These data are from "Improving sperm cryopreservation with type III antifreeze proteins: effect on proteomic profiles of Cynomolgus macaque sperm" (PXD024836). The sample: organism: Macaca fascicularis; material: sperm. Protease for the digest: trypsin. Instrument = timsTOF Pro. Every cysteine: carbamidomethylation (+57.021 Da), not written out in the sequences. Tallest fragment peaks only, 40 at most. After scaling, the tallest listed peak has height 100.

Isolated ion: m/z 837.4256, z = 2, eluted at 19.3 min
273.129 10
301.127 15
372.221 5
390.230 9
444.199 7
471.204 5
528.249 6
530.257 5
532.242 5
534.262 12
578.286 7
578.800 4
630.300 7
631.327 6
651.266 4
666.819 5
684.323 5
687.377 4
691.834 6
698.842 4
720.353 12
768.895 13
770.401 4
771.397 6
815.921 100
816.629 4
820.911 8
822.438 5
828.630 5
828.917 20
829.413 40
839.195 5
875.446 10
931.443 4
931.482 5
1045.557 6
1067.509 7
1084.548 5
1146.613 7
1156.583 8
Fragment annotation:
  390.23 y(4)
  875.45 y(8)
  1045.56 y(10)
  1146.61 y(11)
  687.38 y(14)^2+
  768.90 y(15)^2+
  301.13 b(2)
  528.25 b(5)
  1084.55 b(10)
  578.29 b(11)^2+
  372.22 y(4)-18
  1067.51 b(10)-17
  534.26 b(10)-17^2+
  684.32 b(13)-18^2+
  720.35 b(14)-17^2+
  273.13 a(2)
  828.92 precursor-17^2+
Sequence: HYGGLTGLNK(+43.01)AETAAK (outside chance)
Neutral mass: 1672.837 Da